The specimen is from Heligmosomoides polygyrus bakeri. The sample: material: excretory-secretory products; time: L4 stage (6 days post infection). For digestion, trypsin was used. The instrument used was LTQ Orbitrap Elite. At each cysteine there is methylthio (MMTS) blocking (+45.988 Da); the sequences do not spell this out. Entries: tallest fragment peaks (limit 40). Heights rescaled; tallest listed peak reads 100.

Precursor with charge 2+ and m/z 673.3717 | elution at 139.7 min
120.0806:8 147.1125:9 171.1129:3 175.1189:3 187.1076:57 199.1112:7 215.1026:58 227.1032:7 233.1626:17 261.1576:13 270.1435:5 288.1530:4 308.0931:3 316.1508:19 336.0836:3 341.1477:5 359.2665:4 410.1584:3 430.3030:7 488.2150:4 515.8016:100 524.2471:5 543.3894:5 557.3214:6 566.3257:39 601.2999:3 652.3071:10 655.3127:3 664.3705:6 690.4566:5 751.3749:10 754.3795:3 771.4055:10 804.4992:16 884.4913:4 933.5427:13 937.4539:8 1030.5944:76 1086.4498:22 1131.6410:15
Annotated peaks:
y1 +K: 147.1125
y3 +VL: 359.2665
y4 +A: 430.3030
y5 +L: 543.3894
y6 +F: 690.4566
y7 +N: 804.4992
y8 +E: 933.5427
y9 +P: 1030.5944
y9(2+): 515.8016
y10 +T: 1131.6410
y10(2+): 566.3257
b2 +DV: 215.1026
b3 +T: 316.1508
y10-H2O(2+): 557.3214
a2: 187.1076
a3: 288.1530
p-H2O(2+): 664.3705
int(AV): 171.1129
int(PE): 227.1032
int(PEN): 341.1477
int(PENF): 488.2150
int(PENFL): 601.2999
imm(F): 120.0806
Sequence: DVTPENFLAVLK, firm, 99%
PTMs: none | Formula: C62H100N14O19 | Bond coverage: 9 of 11 | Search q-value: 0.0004 | Observed mass: 1344.729 Da | Cleavage: one end was not made by the enzyme | Order taken from the database: D1-V2, V10-L11